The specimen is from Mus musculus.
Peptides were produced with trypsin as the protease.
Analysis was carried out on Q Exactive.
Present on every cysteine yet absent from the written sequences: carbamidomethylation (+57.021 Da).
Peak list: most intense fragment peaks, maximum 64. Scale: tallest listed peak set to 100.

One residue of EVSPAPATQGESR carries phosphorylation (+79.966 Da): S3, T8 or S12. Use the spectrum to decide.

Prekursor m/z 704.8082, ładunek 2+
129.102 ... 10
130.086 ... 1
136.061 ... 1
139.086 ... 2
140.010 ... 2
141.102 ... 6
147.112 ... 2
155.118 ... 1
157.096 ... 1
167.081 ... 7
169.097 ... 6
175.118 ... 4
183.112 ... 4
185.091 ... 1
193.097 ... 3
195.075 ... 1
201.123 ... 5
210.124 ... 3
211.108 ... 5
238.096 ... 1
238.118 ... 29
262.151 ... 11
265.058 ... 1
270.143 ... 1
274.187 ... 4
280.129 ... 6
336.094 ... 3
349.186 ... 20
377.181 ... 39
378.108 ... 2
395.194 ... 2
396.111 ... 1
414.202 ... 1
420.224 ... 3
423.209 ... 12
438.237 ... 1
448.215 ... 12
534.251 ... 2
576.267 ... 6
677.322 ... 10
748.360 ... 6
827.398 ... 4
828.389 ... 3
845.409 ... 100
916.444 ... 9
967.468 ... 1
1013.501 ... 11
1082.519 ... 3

Modified at S3: EVS(+79.97)PAPATQGESR. Take y8(2+) at 423.209, y8 at 845.409 and y10 at 1013.501: this evidence fits S3 and not T8. Checked against y8(2+) at 423.209, y4 at 448.215 and y8 at 845.409: S3 fits, no fit for S12.

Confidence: 99%
Peak annotations: internal-PA-28 at 141.102, internal-PA at 169.097, y1 at 175.118, a2 at 201.123, b2-18 at 211.108, y2 at 262.151, internal-S(+79.97)P at 265.058, internal-PAT at 270.143, internal-S(+79.97)PA at 336.094, b3-18 at 378.108, b4-98 at 395.194, b3 at 396.111, y8-18(2+) at 414.202, y8(2+) at 423.209, internal-PAPAT at 438.237, y4 at 448.215, y5 at 576.267, y6 at 677.322, y7 at 748.360, y8-18 at 827.398, y8-17 at 828.389, y8 at 845.409, y9 at 916.444, y10 at 1013.501, y11-98 at 1082.519